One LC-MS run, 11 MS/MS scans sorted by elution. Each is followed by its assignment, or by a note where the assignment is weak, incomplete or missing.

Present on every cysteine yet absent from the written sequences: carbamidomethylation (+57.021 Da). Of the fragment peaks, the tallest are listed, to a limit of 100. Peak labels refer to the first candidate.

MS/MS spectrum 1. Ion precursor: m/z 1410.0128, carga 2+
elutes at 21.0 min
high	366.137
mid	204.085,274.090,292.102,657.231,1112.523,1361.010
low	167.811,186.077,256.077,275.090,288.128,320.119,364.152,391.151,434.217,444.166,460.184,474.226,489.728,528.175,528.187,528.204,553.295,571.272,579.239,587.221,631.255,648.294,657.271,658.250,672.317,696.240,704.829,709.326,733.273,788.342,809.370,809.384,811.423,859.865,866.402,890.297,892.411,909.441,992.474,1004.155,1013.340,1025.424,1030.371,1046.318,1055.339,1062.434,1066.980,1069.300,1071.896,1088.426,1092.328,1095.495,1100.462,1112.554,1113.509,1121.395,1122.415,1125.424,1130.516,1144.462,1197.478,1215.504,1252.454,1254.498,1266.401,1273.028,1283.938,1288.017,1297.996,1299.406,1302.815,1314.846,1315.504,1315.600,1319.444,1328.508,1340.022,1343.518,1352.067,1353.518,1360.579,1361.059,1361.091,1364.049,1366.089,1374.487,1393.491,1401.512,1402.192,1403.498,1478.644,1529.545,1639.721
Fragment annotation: 434.217 (y3 +CVR), 571.272 (y4 +H), 672.317 (y5 +T), 809.384 (y6 +H), 866.402 (y7 +G), 1374.487 (y23++), 579.239 (b6), 1071.896 (y18-H3PO4++), 1122.415 (b11-H3PO4), 1361.010 (precursor-H3PO4++), 1401.512 (precursor-NH3++)
Candidate: AFGESSTES[+79.9663]DEEEEEGCGHTHCVR
Estimated confidence: low
Close rivals: AFGESST[+79.9663]ESDEEEEEGCGHTHCVR (low)
Observed mass: 2818.011 Da

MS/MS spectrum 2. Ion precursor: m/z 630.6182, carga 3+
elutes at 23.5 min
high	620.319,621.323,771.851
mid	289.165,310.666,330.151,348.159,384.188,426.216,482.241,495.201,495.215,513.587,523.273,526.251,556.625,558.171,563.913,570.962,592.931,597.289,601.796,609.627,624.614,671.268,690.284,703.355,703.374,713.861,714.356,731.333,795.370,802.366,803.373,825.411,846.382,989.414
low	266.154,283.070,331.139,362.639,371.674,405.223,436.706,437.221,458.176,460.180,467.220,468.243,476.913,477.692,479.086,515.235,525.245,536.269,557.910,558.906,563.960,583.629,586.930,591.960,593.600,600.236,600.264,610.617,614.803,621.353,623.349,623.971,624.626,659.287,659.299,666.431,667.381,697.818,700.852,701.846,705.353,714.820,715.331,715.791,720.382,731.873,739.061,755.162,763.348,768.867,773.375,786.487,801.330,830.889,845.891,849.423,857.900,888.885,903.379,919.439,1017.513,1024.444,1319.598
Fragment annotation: 289.165 (y2 +NR), 426.216 (y3 +H), 523.273 (y4 +P), 620.319 (y5 +P), 310.666 (y5++), 801.330 (y6 +T[+79.9663]), 989.414 (y8 +ST), 495.215 (y8++), 659.299 (y12++), 771.851 (y14++ +PQ), 563.913 (y15+++ +M[+15.9949]), 888.885 (y16++ +S), 348.159 (b3 +LSM[+15.9949]), 731.333 (b7), 802.366 (b8 +A), 703.355 (y6-H3PO4), 714.820 (y13-NH3++), 763.348 (y14-NH3++), 330.151 (b3-H2O), 624.626 (precursor-H2O+++), 384.188 (internal PQSA), 460.180 (internal SM[+15.9949]PQ)
Candidate: LSM[+15.9949]PQSAAVSTT[+79.9663]PPHNR
Estimated confidence: fairly high
Close rivals: LSM[+15.9949]PQSAAVS[+79.9663]TTPPHNR (very low)
Formula: C75H125N24O29PS | Mass error: -9.2 ppm | Matched intensity: 36% | Observed mass: 1888.833 Da | Order not shown by the fragments: P4-Q5, S6-A7, S10-T11, N16-R17

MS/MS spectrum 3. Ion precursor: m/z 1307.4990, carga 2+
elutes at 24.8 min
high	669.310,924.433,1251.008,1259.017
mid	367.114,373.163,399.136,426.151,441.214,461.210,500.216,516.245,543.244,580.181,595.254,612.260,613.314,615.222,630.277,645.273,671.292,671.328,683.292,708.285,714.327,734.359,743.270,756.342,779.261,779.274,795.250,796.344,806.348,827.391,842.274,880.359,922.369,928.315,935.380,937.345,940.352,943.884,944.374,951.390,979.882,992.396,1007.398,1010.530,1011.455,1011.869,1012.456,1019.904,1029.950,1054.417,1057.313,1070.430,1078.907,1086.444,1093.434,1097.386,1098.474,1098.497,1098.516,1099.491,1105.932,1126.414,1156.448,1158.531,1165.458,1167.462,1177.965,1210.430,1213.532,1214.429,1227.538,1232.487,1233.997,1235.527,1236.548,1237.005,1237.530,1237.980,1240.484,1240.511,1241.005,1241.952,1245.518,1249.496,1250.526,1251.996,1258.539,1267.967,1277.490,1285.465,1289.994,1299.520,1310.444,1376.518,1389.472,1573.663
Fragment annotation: 441.214 (y3 +HER), 669.310 (y5 +PM), 756.342 (y6 +S), 827.391 (y7 +A), 924.433 (y8 +P), 1011.455 (y9 +S), 1098.497 (y10 +S), 1213.532 (y11 +D), 943.884 (y17++), 806.348 (y15-H2O++), 935.380 (y17-NH3++), 1086.444 (y20-H3PO4++), 1126.414 (y20-H2O++), 1165.458 (y22-H3PO4++), 543.244 (b6-H2O), 630.277 (b7-H3PO4), 944.374 (b10-H3PO4), 1012.456 (y9 M+1), 1099.491 (y10 M+1)
Candidate: VSTGDTS[+79.9663]PCGTEEDSSPASPMHER
Estimated confidence: medium
Close rivals: VSTGDT[+79.9663]SPCGTEEDSSPASPMHER (very low)
Observed mass: 2612.983 Da

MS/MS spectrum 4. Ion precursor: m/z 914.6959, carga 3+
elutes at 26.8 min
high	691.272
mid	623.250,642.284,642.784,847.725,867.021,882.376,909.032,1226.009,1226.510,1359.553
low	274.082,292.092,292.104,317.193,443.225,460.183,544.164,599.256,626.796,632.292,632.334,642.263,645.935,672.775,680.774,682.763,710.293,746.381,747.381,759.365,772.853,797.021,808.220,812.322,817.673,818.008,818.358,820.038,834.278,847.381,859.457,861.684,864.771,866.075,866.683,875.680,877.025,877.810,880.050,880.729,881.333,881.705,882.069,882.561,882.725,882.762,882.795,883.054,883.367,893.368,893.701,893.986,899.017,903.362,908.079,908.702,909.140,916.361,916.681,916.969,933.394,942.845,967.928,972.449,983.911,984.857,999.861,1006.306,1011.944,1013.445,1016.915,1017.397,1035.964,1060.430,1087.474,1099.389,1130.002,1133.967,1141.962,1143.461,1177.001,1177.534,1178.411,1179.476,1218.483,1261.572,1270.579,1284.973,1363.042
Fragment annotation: 317.193 (y3 +AAR), 632.334 (y6 +SEV), 746.381 (y7 +N), 859.457 (y8 +L), 1016.915 (y18++), 1060.430 (y19++ +S), 1141.962 (y20++ +Y), 1226.009 (y22++ +PA), 817.673 (y22+++), 866.683 (y23+++ +M[+15.9949]), 292.092 (b3 +GSM[+15.9949]), 460.183 (b5 +PA), 623.250 (b6 +Y), 710.293 (b7 +S), 881.333 (b9 +GN), 834.278 (b15++), 877.810 (b16++ +S), 1099.389 (b20++), 967.928 (y18-H3PO4++), 1177.001 (y22-H3PO4++), 274.082 (b3-H2O), 893.368 (precursor-CH4SO+++), 908.702 (precursor-H2O+++), 909.032 (precursor-NH3+++), 818.008 (y22+++ M+1), 867.021 (y23+++ M+1), 893.701 (precursor-CH4SO+++ M+1), 1226.510 (y22++ M+1)
Candidate: GSM[+15.9949]PAYSGNNM[+15.9949]DKS[+79.9663]DSELNSEVAAR
Estimated confidence: low
Close rivals: GSM[+15.9949]PAYSGNNM[+15.9949]DKSDS[+79.9663]ELNSEVAAR (low)
Observed mass: 2741.066 Da

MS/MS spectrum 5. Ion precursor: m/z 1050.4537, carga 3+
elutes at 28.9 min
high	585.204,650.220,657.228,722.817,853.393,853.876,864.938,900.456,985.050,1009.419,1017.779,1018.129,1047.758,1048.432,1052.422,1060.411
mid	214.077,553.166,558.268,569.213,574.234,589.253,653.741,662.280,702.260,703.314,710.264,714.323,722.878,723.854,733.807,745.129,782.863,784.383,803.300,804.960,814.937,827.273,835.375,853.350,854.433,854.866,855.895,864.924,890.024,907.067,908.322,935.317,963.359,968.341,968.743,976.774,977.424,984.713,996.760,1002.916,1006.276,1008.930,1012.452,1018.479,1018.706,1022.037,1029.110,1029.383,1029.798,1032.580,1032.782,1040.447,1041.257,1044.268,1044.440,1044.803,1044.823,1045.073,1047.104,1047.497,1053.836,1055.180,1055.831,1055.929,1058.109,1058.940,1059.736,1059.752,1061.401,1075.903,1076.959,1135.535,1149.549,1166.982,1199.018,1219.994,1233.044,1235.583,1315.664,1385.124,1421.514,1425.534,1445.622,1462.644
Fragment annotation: 864.924 (y17++), 900.456 (y18++ +A), 1421.514 (b15), 803.300 (b17++ +PS), 585.204 (b6-H3PO4), 662.280 (b15-H3PO4++), 702.260 (b15-H2O++), 853.350 (b19-H3PO4++), 1017.779 (precursor-H3PO4+++), 1044.440 (precursor-H2O+++)
Candidate: S[+79.9663]HM[+15.9949]SGSPGPGGSNTAPSTPVIGGSDKPGMEEK
Estimated confidence: low
Observed mass: 3148.339 Da

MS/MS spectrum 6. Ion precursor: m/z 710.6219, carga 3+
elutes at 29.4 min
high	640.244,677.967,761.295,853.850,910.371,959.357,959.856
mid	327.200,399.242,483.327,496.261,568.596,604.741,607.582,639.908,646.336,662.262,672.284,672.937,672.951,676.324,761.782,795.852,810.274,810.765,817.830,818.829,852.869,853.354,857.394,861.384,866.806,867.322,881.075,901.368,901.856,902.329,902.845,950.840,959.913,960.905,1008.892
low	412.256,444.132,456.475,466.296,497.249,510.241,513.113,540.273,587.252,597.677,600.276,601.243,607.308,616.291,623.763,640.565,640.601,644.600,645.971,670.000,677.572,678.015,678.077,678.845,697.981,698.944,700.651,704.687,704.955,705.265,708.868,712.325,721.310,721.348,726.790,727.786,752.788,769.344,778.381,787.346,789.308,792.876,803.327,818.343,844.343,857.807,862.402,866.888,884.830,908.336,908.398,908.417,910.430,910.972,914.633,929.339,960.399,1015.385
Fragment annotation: 496.261 (y4), 604.741 (y10++), 662.262 (y11++ +D), 726.790 (y12++ +E), 810.274 (y13++ +S[+79.9663]), 866.806 (y14++ +L), 902.329 (y15++ +A), 959.357 (y16++ +N), 639.908 (y16+++), 1008.892 (y17++ +V), 327.200 (b3 +LVN), 761.295 (y13-H3PO4++), 817.830 (y14-H3PO4++), 853.354 (y15-H3PO4++), 910.371 (y16-H3PO4++), 950.840 (y16-NH3++), 959.913 (y17-H3PO4++), 857.807 (b15-NH3++), 677.967 (precursor-H3PO4+++), 704.955 (precursor-NH3+++), 640.244 (y16+++ M+1), 959.856 (y16++ M+1)
Candidate: LVNALS[+79.9663]EDTGHSSY[+79.9663]PSHR
Estimated confidence: very low
Close rivals: LVNALS[+79.9663]EDTGHS[+79.9663]SYPSHR (very low); LVNALS[+79.9663]EDTGHSS[+79.9663]YPSHR (very low); LVNALS[+79.9663]EDT[+79.9663]GHSSYPSHR (very low)
Observed mass: 2128.844 Da

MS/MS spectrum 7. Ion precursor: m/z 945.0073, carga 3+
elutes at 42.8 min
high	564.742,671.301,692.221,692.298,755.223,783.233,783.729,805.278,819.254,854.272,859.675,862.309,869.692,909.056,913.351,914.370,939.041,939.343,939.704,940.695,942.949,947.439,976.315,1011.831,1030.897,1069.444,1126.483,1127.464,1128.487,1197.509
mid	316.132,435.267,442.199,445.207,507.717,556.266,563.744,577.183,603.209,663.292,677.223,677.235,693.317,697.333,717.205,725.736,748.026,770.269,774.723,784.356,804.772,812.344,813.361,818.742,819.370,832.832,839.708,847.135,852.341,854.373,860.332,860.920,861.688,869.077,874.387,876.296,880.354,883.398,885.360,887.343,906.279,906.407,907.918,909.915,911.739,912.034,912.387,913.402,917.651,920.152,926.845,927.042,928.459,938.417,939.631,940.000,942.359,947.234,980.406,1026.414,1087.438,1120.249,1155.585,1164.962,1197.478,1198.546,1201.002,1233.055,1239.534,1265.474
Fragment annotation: 435.267 (y3 +FLR), 697.333 (y5 +M[+15.9949]D), 812.344 (y6 +D), 883.398 (y7 +A), 442.199 (y7++), 1069.444 (y9 +GE), 1126.483 (y10 +G), 563.744 (y10++), 1197.509 (y11 +A), 663.292 (y13++ +GA), 556.266 (b5), 671.301 (b6 +D), 939.343 (precursor-NH3+++)
Candidate: VQEAQDSDS[+79.9663]DS[+79.9663]EGGAAGGEADM[+15.9949]DFLR
Estimated confidence: low
Close rivals: VQEAQDS[+79.9663]DSDS[+79.9663]EGGAAGGEADM[+15.9949]DFLR (very low); VQEAQDS[+79.9663]DS[+79.9663]DSEGGAAGGEADM[+15.9949]DFLR (very low)
Observed mass: 2832.000 Da

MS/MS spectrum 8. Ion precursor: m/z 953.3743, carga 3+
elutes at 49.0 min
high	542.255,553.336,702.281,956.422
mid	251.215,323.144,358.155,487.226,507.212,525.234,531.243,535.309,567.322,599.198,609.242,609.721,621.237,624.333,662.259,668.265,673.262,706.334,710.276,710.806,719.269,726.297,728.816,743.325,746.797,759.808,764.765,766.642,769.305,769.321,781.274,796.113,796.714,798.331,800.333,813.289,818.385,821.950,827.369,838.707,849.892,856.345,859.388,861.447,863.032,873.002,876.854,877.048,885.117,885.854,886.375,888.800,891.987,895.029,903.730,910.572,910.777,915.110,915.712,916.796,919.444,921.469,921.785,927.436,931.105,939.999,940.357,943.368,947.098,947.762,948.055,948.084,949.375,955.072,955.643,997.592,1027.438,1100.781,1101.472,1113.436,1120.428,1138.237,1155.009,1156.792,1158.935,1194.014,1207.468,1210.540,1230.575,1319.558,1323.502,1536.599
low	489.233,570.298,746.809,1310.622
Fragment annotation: 542.255 (y6), 702.281 (y7 +C), 743.325 (b8), 800.333 (b9 +G), 1536.599 (b16), 943.368 (y9-H2O), 525.234 (b6-H2O), 1027.438 (b12-H3PO4)
Candidate: DGAELGEAGGST[+79.9663]PNTVTMEMQCPPGNAS
Estimated confidence: low
Close rivals: DGAELGEAGGS[+79.9663]TPNTVTMEMQCPPGNAS (very low)
Observed mass: 2857.101 Da

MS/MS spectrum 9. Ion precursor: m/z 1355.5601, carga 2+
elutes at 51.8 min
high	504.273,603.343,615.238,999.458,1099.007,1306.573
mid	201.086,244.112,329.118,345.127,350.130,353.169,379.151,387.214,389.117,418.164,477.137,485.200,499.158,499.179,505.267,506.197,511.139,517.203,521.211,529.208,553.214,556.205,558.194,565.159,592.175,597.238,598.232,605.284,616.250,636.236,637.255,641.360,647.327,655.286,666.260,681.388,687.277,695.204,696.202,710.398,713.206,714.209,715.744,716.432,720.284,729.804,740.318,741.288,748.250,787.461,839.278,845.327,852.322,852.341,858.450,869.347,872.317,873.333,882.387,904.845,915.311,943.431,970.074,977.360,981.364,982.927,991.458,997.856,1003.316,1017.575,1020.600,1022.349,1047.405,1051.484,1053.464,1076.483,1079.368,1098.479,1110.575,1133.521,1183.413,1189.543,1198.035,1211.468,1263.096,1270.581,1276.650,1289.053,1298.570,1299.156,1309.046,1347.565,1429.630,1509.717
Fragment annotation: 504.273 (y5), 603.343 (y6 +V), 716.432 (y7 +L), 787.461 (y8 +A), 1017.575 (y10 +TE), 1509.717 (y14), 999.458 (y19++), 615.238 (b6-H3PO4), 695.204 (b6-H2O), 872.317 (b8-H3PO4), 1306.573 (precursor-H3PO4++)
Candidate: MSES[+79.9663]PTPCSGSSFEETEALVNTAAK
Estimated confidence: medium
Close rivals: MS[+79.9663]ESPTPCSGSSFEETEALVNTAAK (very low); MSESPT[+79.9663]PCSGSSFEETEALVNTAAK (very low)
Observed mass: 2709.106 Da

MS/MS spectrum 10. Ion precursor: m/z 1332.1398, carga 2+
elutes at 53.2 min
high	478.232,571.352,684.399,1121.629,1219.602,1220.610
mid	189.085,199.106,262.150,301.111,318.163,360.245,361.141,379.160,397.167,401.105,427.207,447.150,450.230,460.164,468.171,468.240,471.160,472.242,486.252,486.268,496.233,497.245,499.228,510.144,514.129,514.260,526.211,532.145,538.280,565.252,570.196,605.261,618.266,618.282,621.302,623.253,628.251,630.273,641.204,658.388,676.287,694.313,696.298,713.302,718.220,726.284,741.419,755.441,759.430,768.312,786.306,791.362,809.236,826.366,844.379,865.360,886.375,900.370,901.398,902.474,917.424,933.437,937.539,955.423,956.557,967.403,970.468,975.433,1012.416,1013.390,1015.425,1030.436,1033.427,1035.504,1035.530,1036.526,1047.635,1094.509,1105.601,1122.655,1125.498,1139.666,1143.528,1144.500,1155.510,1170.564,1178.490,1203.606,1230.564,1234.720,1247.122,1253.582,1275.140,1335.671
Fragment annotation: 262.150 (y2 +SR), 571.352 (y5 +PVL), 1035.530 (y9), 1219.602 (y11 +PS), 514.260 (b5), 844.379 (b8 +SEN), 1030.436 (b10 +EG), 1143.528 (b11 +I), 1230.564 (b12 +S), 741.419 (y7-H3PO4), 937.539 (y9-H3PO4), 1121.629 (y11-H3PO4), 1234.720 (y12-H3PO4), 397.167 (b4-H2O), 496.233 (b5-H2O), 826.366 (b8-H2O), 955.423 (b9-H2O), 1012.416 (b10-H2O), 1013.390 (b10-NH3), 1125.498 (b11-H2O), 199.106 (a2), 472.242 (internal PTSVS), 1220.610 (y11 M+1)
Candidate: EPTSVSENEGISTIPSPVTS[+79.9663]PVLSR
Estimated confidence: low
Close rivals: EPTSVSENEGISTIPSPVT[+79.9663]SPVLSR (very low); EPTSVSENEGISTIPS[+79.9663]PVTSPVLSR (very low)
Observed mass: 2662.265 Da

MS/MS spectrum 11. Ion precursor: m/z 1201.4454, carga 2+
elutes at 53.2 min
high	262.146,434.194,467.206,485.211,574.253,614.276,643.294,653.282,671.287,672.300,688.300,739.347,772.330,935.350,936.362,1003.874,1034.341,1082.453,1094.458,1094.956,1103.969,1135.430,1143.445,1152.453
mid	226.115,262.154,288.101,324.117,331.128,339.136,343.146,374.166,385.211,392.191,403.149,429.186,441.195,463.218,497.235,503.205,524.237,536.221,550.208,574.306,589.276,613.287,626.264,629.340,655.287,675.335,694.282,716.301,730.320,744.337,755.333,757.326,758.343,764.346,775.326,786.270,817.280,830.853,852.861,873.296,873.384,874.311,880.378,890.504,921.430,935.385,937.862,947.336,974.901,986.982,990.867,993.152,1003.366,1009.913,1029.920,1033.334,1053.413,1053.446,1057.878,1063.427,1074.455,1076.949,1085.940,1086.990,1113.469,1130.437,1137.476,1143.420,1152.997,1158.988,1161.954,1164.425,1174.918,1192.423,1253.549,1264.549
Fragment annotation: 262.154 (y2 +SR), 434.194 (y4 +GD), 786.270 (y7 +NAS[+79.9663]), 873.296 (y8 +S), 1033.334 (y9 +C), 485.211 (b5), 671.287 (b6 +W), 772.330 (b7 +T), 574.253 (y6-H3PO4), 688.300 (y7-H3PO4), 775.326 (y8-H3PO4), 935.350 (y9-H3PO4), 1003.366 (y17-H3PO4++), 1164.425 (y20-NH3++), 467.206 (b5-H2O), 653.282 (b6-H2O), 643.294 (a6), 744.337 (a7), 1152.453 (precursor-H3PO4++), 1192.423 (precursor-H2O++), 936.362 (y9-H3PO4 M+1), 1003.874 (y17-H3PO4++ M+1), 1034.341 (y9 M+1)
Candidate: GPGSWWTS[+79.9663]TESLCSNAS[+79.9663]GDSR
Estimated confidence: low
Close rivals: GPGSWWTSTES[+79.9663]LCSNAS[+79.9663]GDSR (very low); GPGSWWTST[+79.9663]ESLCSNAS[+79.9663]GDSR (very low); GPGSWWT[+79.9663]STESLCSNAS[+79.9663]GDSR (very low)
Observed mass: 2400.876 Da

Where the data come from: This sample is of Homo sapiens origin. Tissue ground in liquid nitrogen, Triton X-100 lysis, TCA precipitation, trypsin digestion; IMAC phosphopeptide enrichment for phosphoproteome; nanoElute nanoLC on 25 cm C18 column, timsTOF Pro in PASEF mode. For digestion, trypsin was used.